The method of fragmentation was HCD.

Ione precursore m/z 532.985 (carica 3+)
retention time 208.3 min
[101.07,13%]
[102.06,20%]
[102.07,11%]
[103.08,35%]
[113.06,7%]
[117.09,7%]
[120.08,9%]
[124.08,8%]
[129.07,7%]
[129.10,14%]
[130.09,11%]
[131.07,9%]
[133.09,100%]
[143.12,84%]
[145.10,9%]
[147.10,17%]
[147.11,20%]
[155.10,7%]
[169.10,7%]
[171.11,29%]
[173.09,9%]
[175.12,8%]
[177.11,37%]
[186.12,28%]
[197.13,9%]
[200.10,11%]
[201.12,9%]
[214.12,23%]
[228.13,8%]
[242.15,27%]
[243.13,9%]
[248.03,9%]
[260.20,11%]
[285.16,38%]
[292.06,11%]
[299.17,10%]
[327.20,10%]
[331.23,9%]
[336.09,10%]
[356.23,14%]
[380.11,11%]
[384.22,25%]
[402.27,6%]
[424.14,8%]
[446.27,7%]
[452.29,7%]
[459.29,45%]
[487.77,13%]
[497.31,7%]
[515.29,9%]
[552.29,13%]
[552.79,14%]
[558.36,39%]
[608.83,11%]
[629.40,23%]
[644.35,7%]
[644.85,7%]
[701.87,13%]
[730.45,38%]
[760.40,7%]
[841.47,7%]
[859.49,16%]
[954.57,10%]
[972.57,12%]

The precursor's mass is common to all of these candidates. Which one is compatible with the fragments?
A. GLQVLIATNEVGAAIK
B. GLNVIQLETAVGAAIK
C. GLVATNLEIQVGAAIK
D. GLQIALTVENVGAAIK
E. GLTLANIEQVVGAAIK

The peptide is GLNVIQLETAVGAAIK (B). Matched b and y ions: 8 for A, 14 for B, 7 for C, 8 for D and 7 for E.

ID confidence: very high
Annotation: 147.11 -> y1; 260.20 -> y2; 331.23 -> y3; 402.27 -> y4; 459.29 -> y5; 558.36 -> y6; 629.40 -> y7; 730.45 -> y8; 859.49 -> y9; 972.57 -> y10; 171.11 -> b2; 285.16 -> b3; 384.22 -> b4; 497.31 -> b5; 129.10 -> y1-18; 130.09 -> y1-17; 841.47 -> y9-18; 954.57 -> y10-18; 143.12 -> a2; 356.23 -> a4; 200.10 -> int GAA; 228.13 -> int AVG; 299.17 -> int AVGA; 327.20 -> int LNV; 101.07 -> imm(Q); 102.06 -> imm(E)